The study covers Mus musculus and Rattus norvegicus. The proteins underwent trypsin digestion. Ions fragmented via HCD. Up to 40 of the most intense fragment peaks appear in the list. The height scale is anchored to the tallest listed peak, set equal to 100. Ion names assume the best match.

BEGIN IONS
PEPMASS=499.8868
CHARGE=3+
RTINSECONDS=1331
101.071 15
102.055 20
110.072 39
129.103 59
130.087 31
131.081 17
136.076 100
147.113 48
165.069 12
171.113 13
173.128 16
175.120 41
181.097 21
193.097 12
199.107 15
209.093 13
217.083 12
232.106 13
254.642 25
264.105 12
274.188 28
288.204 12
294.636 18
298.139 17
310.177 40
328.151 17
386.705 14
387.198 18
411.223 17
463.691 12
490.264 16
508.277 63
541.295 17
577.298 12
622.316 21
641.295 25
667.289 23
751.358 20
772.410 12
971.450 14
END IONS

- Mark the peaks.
  136.076 is Y immonium; 508.277 is y4; 129.103 is y1-H2O; 147.113 is y1; 310.177 is y2; 110.072 is H immonium; 130.087 is y1-NH3; 254.642 is y4²⁺; 667.289 is y11-NH3²⁺; 181.097 is internal PT-H2O; 622.316 is y5; 102.055 is E immonium; 751.358 is y6; 411.223 is y3; 490.264 is y4-H2O; 199.107 is internal PT; 101.071 is Q immonium; 971.450 is y8; 171.113 is internal PT-CO; 264.105 is b4²⁺

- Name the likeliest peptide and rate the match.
  M(ox)QNHGYENPTYK
Estimated confidence: near certain, 99%
Next best: none

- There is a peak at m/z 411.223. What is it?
  That peak, m/z 411.223, is y3: the last 3 residues (TYK), charge 1+.

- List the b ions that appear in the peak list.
  b4.

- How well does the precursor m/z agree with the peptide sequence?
  A theoretical m/z of 499.8858 puts the error at +2.1 ppm.